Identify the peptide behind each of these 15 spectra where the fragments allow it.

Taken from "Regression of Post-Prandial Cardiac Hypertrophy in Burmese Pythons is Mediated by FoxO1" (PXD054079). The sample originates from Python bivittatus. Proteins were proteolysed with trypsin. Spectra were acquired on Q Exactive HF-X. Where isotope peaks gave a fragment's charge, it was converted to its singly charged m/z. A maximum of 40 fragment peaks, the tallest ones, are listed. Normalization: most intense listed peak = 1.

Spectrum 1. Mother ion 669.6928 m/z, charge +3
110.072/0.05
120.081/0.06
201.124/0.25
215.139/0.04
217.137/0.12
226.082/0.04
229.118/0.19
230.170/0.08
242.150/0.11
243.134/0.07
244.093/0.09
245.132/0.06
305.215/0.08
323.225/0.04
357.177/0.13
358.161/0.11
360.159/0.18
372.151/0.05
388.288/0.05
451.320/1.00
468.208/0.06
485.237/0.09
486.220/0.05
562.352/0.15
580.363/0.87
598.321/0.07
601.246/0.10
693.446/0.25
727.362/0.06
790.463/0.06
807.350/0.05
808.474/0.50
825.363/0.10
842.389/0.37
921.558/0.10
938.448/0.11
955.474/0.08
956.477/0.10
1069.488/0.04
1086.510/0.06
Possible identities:
1. LQNELEDIMIDLEK[TMTpro]	high, 99%
Peaks accounted for: {"201.12": "int(DI-CO)", "215.14": "int(EL-CO)", "217.14": "int(IM-CO)", "226.08": "int(NE-H2O)", "229.12": "int(DI)", "242.15": "b2", "243.13": "int(EL)", "244.09": "int(NE)", "245.13": "int(IM)", "305.22": "whole tag", "357.18": "int(NEL)", "358.16": "int(LED)", "360.16": "int(DIM)", "372.15": "int(QNE)", "451.32": "y1", "468.21": "b4-NH3", "485.24": "b4", "486.22": "int(NELE)", "562.35": "y2-H2O", "580.36": "y2", "598.32": "b5", "693.45": "y3", "727.36": "b6", "790.46": "y4-H2O", "808.47": "y4", "825.36": "b7-NH3", "842.39": "b7", "921.56": "y5", "938.45": "b8-NH3", "955.47": "b8", "1069.49": "b9-NH3", "1086.51": "b9"}

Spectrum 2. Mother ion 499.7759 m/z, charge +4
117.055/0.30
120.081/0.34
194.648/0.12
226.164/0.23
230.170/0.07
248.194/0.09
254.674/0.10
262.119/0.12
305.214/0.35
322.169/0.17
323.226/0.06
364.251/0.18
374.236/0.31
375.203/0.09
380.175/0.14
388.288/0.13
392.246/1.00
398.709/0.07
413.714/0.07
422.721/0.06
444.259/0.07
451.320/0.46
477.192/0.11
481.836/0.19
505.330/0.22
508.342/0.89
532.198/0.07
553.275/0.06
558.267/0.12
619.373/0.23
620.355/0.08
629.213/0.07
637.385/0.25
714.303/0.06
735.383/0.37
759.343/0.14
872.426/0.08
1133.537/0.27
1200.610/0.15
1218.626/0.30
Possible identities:
1. [TMTpro]-SLDDIFNILEGK[TMTpro], carrying an aluminium ion in place of three protons (+23.958 Da) at an undetermined site	fairly high, 90%
Peaks accounted for: {"120.08": "F immonium", "226.16": "y1^2", "254.67": "y2^2", "262.12": "int(FN)", "305.21": "whole tag", "364.25": "a1", "375.20": "int(IFN)", "392.25": "b1", "451.32": "y1", "505.33": "b2", "508.34": "y2", "619.37": "y8^2", "620.36": "b3", "637.39": "y3", "759.34": "b4", "872.43": "b5", "1133.54": "b7"}

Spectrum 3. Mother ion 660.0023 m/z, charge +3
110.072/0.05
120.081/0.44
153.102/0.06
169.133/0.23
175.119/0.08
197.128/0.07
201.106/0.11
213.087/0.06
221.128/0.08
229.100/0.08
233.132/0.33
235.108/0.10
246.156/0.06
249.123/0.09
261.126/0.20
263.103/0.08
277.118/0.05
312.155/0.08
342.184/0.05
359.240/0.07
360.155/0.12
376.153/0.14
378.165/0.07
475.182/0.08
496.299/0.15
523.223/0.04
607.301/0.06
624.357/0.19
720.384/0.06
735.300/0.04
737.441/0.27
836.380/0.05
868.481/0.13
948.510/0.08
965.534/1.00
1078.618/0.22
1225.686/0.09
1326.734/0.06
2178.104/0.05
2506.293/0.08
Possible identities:
1. M[Oxidation]LDFETFLPMLQHIAR	high, 99%
Peaks accounted for: {"110.07": "H immonium", "120.08": "F immonium", "175.12": "y1", "197.13": "b2-CH4SO", "201.11": "int(PM-CO)", "221.13": "int(TF-CO)", "229.10": "int(PM)", "233.13": "a2", "235.11": "int(DF-CO)", "246.16": "y2", "249.12": "int(TF)", "261.13": "b2", "263.10": "int(DF)", "277.12": "int(FE)", "312.16": "b3-CH4SO", "342.18": "int(LPM)", "359.24": "y3", "360.16": "int(FET-H2O)", "376.15": "b3", "378.17": "int(FET)", "496.30": "y4", "523.22": "b4", "607.30": "int(PMLQH)", "624.36": "y5", "720.38": "int(PMLQHI)", "735.30": "b6-H2O", "737.44": "y6", "836.38": "b7-CH4SO", "868.48": "y7", "948.51": "y8-NH3", "965.53": "y8", "1078.62": "y9", "1225.69": "y10", "1326.73": "y11"}

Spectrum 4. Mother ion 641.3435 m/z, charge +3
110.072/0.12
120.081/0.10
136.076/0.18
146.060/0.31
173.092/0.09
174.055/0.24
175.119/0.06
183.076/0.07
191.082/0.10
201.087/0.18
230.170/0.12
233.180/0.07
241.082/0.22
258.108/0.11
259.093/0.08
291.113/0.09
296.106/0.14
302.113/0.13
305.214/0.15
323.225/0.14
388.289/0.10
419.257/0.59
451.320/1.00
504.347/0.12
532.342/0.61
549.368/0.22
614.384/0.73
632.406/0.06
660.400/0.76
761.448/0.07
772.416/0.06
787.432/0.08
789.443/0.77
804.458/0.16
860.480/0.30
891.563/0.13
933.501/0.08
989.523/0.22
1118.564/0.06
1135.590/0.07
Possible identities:
1. [TMTpro]-NLQEAEEW[Trp->Kynurenin]YK[TMTpro]	fairly high, 90%
Peaks accounted for: {"136.08": "Y immonium", "173.09": "int(EA-CO)", "183.08": "int(EA-H2O)", "201.09": "int(EA)", "241.08": "int(EE-H2O)", "258.11": "int(QE)", "259.09": "int(EE)", "305.21": "whole tag", "419.26": "b1", "451.32": "y1", "504.35": "a2", "532.34": "b2", "614.38": "y2", "632.41": "a3", "660.40": "b3", "761.45": "a4", "772.42": "b4-NH3", "787.43": "y3-NH3", "789.44": "b4", "804.46": "y3", "860.48": "b5", "933.50": "y4", "989.52": "b6", "1118.56": "b7"}

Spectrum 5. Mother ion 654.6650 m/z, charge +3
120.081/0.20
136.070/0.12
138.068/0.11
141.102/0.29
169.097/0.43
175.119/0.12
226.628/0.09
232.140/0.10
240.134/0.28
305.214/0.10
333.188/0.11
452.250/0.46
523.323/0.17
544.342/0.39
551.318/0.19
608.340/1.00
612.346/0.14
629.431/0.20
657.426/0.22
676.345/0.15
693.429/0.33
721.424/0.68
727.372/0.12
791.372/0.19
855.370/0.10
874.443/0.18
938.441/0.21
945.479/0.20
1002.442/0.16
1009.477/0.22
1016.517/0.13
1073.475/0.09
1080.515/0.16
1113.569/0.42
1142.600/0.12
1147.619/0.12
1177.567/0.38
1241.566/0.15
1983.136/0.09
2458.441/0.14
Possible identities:
1. [TMTpro]-M[Oxidation]VGIPAAFDMM[Dioxidation]LTGR	low, 45%
2. [TMTpro]-M[Oxidation]VGIPAAFDM[Dioxidation]MLTGR	low, 40%
Peaks accounted for (best match): {"120.08": "F immonium", "175.12": "y1", "232.14": "y2", "240.13": "int(PAA)", "305.21": "whole tag", "333.19": "y3", "452.25": "b1", "523.32": "a2", "544.34": "b3-CH4SO", "551.32": "b2", "608.34": "b3", "657.43": "b4-CH4SO", "693.43": "a4", "721.42": "b4", "855.37": "y7", "1002.44": "y8", "1073.48": "y9", "1241.57": "y11"}

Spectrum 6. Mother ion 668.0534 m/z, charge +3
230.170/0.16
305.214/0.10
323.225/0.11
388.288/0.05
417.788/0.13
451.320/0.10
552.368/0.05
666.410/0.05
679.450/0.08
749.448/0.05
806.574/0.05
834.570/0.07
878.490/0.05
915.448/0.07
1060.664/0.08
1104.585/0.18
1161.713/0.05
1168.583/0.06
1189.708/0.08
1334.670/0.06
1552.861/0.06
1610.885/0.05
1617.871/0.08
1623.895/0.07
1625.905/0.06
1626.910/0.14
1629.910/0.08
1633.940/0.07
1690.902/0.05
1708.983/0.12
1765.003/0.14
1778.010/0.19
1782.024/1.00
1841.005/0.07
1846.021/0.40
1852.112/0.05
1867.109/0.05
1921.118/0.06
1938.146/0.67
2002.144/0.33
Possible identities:
1. [TMTpro]-PK[TMTpro]PEEM[Oxidation]NTK[TMTpro]	fairly high, 90%
Peaks accounted for: {"305.21": "whole tag", "417.79": "b2^2", "451.32": "y1", "552.37": "y2", "666.41": "y3", "749.45": "y4-CH4SO", "806.57": "a2", "834.57": "b2", "878.49": "y5-CH4SO", "1060.66": "b4", "1104.59": "y7-CH4SO", "1161.71": "a5", "1168.58": "y7", "1189.71": "b5", "2002.14": "precursor"}

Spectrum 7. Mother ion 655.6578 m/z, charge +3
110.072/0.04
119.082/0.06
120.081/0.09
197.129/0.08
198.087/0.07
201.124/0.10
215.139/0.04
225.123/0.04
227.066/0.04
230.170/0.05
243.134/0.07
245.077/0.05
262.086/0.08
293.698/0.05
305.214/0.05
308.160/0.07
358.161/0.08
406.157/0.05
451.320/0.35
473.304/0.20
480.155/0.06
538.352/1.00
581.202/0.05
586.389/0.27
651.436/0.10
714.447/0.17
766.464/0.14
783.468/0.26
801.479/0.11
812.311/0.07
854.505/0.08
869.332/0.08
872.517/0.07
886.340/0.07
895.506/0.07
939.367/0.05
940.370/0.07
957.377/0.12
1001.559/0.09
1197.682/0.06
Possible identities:
1. TC[Carbamidomethyl]GFDFTGALEDISK[TMTpro]	high, 99%
Peaks accounted for: {"120.08": "F immonium", "201.12": "int(IS)", "215.14": "int(LE-CO)", "225.12": "int(LE-H2O)", "227.07": "int(ED-H2O)", "243.13": "int(LE)", "245.08": "int(ED)", "262.09": "b2", "305.21": "whole tag", "358.16": "int(LED)", "451.32": "y1", "480.16": "int(C[Carbamidomethyl]GFD)", "538.35": "y2", "581.20": "b5", "651.44": "y3", "766.46": "y4", "886.34": "b8", "895.51": "y5", "939.37": "b9-H2O", "957.38": "b9"}

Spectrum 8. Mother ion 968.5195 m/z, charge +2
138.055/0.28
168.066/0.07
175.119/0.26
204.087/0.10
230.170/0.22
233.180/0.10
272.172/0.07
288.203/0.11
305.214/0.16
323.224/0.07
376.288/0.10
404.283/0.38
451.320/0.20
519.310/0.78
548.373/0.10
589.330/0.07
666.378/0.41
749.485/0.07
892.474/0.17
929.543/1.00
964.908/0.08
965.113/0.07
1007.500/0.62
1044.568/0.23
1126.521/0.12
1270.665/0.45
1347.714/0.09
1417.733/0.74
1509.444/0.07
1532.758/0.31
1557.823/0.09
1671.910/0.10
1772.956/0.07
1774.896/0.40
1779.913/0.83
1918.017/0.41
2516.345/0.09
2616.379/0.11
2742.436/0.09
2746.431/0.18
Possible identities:
1. [TMTpro]-VDFPEN[Deamidated]QLVALTER	high, 99%
Peaks accounted for: {"175.12": "y1", "305.21": "whole tag", "376.29": "a1", "404.28": "b1", "519.31": "b2", "589.33": "y5", "666.38": "b3", "892.47": "b5", "929.54": "y8", "1007.50": "b6", "1044.57": "y9", "1270.67": "y11", "1347.71": "b9", "1417.73": "y12", "1532.76": "y13"}

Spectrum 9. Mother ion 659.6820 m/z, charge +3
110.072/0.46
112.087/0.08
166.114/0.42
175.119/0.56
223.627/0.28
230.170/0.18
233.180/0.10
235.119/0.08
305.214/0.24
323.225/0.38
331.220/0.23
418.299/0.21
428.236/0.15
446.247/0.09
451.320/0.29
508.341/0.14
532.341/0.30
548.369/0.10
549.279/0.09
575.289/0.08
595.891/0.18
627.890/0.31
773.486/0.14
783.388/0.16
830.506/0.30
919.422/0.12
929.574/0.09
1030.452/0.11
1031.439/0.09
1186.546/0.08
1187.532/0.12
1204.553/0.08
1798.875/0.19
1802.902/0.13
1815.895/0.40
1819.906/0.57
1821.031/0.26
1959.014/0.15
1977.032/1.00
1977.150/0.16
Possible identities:
1. [TMTpro]-LNQIGVENTEEN[Deamidated]RR	high, 99%
Peaks accounted for: {"112.09": "R-NH3 immonium", "166.11": "y2^2", "175.12": "y1", "223.63": "y3^2", "305.21": "whole tag", "331.22": "y2", "418.30": "b1", "428.24": "y3-H2O", "446.25": "y3", "532.34": "b2", "575.29": "y4", "773.49": "b4", "830.51": "b5", "919.42": "y7", "929.57": "b6", "1030.45": "y8-H2O", "1031.44": "y8-NH3", "1186.55": "y10-H2O", "1187.53": "y10-NH3", "1204.55": "y10", "1977.03": "precursor"}

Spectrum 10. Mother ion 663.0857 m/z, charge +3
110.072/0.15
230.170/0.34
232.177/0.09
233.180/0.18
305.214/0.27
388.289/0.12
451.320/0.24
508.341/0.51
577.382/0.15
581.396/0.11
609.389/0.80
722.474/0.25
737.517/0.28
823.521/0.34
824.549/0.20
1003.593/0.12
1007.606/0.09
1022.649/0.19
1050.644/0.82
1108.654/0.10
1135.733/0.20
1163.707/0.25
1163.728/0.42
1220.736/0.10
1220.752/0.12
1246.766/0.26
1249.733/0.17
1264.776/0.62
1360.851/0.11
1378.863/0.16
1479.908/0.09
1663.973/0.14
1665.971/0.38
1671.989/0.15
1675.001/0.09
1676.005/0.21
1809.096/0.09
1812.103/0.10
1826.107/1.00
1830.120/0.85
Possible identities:
1. [TMTpro]-K[TMTpro]SPEITITGK[TMTpro] picked at isotope +1	high, 99%
Peaks accounted for: {"305.21": "whole tag", "451.32": "y1", "508.34": "y2", "609.39": "y3", "722.47": "y4", "737.52": "b1", "823.52": "y5", "824.55": "b2", "1022.65": "a4", "1050.64": "b4", "1135.73": "a5", "1163.73": "b5", "1246.77": "b6-H2O", "1249.73": "y9", "1264.78": "b6"}

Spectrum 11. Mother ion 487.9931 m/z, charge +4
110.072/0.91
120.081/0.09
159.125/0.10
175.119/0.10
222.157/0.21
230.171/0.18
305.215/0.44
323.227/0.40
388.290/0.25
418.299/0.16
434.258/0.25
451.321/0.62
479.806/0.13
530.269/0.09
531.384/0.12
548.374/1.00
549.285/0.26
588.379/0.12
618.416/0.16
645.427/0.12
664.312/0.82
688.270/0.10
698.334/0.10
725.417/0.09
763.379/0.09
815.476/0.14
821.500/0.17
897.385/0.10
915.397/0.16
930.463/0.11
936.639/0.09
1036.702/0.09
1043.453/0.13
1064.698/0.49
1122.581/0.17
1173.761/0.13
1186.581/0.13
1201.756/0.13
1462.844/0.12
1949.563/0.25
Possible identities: no peptide assigned

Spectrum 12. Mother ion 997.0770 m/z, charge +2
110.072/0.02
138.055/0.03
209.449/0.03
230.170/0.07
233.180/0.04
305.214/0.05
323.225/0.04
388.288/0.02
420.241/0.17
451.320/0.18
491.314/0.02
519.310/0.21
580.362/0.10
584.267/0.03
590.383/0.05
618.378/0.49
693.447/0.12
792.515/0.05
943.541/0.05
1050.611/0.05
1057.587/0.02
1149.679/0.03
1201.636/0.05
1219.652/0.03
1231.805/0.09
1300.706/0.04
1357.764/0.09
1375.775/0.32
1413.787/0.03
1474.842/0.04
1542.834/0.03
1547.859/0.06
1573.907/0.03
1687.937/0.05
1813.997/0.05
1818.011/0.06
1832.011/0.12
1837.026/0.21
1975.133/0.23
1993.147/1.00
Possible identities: no peptide assigned

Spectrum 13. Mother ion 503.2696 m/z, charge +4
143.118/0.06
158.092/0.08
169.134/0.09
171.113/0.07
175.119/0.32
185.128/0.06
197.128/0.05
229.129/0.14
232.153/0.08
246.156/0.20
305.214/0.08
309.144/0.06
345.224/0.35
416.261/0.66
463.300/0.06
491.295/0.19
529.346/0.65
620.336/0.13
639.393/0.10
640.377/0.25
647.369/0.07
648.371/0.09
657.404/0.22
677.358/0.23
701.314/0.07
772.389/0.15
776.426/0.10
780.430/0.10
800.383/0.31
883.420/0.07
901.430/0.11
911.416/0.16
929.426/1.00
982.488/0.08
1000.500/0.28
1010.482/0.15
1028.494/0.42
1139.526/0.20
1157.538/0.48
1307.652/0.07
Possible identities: no reliable match

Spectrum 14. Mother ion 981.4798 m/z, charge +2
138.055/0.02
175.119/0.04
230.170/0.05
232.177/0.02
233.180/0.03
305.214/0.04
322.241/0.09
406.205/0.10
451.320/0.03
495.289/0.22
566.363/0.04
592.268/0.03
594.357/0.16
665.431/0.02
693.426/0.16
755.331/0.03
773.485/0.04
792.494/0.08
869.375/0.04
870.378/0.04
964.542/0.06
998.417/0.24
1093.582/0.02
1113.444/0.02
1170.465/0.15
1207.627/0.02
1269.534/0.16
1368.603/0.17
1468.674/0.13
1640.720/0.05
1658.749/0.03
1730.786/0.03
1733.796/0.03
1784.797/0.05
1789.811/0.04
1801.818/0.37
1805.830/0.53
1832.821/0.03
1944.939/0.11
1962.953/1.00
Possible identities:
1. [TMTpro]-W[Trp->Kynurenin]VVVGDENYGEGSSR	fairly high, 90%
Peaks accounted for: {"175.12": "y1", "305.21": "whole tag", "406.21": "y4", "495.29": "b1", "566.36": "a2", "592.27": "y6", "594.36": "b2", "665.43": "a3", "693.43": "b3", "755.33": "y7", "792.49": "b4", "869.38": "y8", "870.38": "y8 iso1", "964.54": "b6", "998.42": "y9", "1093.58": "b7", "1113.44": "y10", "1170.47": "y11", "1207.63": "b8", "1269.53": "y12", "1368.60": "y13"}

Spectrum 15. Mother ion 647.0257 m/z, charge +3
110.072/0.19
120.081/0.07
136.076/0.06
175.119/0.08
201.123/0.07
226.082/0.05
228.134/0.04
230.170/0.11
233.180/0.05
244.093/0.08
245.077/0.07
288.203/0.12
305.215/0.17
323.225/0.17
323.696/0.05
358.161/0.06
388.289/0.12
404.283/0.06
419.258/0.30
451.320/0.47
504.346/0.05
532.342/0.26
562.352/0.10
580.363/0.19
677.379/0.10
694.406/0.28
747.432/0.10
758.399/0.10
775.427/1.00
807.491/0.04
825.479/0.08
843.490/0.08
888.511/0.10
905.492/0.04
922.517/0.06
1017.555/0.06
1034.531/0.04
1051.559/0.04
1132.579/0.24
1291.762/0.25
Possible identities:
1. [TMTpro]-NINEIEDLNQ[Deamidated]K[TMTpro]	high, 98%
Peaks accounted for: {"226.08": "int(NE-H2O)", "228.13": "int(IN)", "244.09": "int(NE)", "245.08": "int(ED)", "305.22": "whole tag", "358.16": "int(IED)", "419.26": "b1", "451.32": "y1", "504.35": "a2", "532.34": "b2", "562.35": "y2-H2O", "580.36": "y2", "677.38": "y3-NH3", "694.41": "y3", "747.43": "a4", "758.40": "b4-NH3", "775.43": "b4", "807.49": "y4", "888.51": "b5", "905.49": "y5-NH3", "922.52": "y5", "1017.56": "b6", "1034.53": "y6-NH3", "1051.56": "y6", "1132.58": "b7"}